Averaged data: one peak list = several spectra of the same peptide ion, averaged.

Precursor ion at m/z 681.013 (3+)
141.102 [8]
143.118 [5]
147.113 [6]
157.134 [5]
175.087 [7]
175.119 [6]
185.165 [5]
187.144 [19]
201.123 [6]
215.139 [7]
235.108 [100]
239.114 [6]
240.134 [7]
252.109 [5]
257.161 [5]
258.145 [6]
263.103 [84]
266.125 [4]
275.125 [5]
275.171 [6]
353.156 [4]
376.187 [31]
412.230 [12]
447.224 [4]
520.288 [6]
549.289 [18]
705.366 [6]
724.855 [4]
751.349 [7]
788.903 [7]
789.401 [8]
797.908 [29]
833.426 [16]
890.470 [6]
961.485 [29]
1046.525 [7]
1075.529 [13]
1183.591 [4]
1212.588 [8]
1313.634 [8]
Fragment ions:
- 147.113: y1
- 275.171: y2
- 412.230: y3
- 549.289: y4
- 751.349: y6
- 961.485: y8
- 1075.529: y9
- 1212.588: y10
- 1313.634: y11
- 797.908: y14^2
- 833.426: y15^2
- 263.103: b2
- 376.187: b3
- 447.224: b4
- 257.161: y2-H2O
- 258.145: y2-NH3
- 788.903: y14-H2O^2
- 789.401: y14-NH3^2
- 235.108: a2
- 187.144: IT-CO internal
- 201.123: LS internal
- 215.139: IT internal
- 239.114: TH internal
- 240.134: APA internal
- 252.109: HN internal
- 266.125: HQ internal
- 275.125: HH internal
- 353.156: THN internal
- 520.288: PAITH internal
Sequences that fit:
#1 DFIAPAITHNPLSDHHQK [firm, 99%]
Modifications: none | Calculated mass: 2040.0177 Da | Protein: Glucose-6-phosphate isomerase (pgi, P0A6T1) | Location: 402-419 | Taxon: Escherichia coli | Stretches of unproven order: D1-F2, P5-I7, P11-L12, S13-D14

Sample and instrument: The sample comes from Escherichia coli. The fragmentation method was HCD.